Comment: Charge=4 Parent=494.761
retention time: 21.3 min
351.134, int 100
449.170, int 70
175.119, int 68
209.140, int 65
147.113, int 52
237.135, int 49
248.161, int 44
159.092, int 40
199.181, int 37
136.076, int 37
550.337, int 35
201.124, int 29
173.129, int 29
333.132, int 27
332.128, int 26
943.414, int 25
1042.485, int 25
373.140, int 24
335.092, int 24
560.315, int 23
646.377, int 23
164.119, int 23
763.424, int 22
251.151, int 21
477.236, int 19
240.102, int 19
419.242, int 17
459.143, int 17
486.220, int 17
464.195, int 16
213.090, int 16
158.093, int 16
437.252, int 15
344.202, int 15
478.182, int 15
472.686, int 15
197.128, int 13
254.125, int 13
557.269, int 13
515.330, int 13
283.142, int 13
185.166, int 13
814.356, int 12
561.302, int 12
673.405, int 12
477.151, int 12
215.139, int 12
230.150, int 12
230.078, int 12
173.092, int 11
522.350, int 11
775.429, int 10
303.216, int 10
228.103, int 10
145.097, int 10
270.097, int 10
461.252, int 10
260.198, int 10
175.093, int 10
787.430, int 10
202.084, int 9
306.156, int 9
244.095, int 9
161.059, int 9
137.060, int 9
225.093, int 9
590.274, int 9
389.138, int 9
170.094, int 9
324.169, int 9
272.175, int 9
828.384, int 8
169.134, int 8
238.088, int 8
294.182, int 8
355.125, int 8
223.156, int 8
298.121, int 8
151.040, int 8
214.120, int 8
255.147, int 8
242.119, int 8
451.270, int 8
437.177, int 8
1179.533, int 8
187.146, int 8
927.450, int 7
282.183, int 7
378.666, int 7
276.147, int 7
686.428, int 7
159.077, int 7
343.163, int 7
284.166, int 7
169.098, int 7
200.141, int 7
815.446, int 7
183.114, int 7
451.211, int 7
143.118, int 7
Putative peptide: HVSILHVEQELRGDDTK
How sure: 90%
Could also be: -
PTMs: none; Formula: C84H138N26O29; Intensity explained: 20%; Bond coverage: 7 of 16; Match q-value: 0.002; Species: Saccharomyces cerevisiae; Neutral mass: 1975.015 Da; Residues whose order the peaks leave open: H1-V2, V7-D15
Assignments:
- y1, 147.113
- y3-H2O++, 173.092
- a2, 209.140
- y2-H2O, 230.150
- b2, 237.135
- y2, 248.161
- b3-H2O, 306.156
- b3, 324.169
- b6++, 344.202
- b4-H2O, 419.242
- b4, 437.252
- b5, 550.337

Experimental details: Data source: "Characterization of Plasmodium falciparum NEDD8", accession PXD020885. Source species: Saccharomyces cerevisiae. Experimental condition: strain: BY4741; material: anti-HA immunoprecipitate of cell lysate; genotype: rub1 deletion expressing HA-tagged P. falciparum NEDD8; treatment: anti-HA immunoprecipitation; medium: YPD; extract: in-gel tryptic digest. enzyme=trypsin. Instrument: Q Exactive HF (fragmentation by HCD).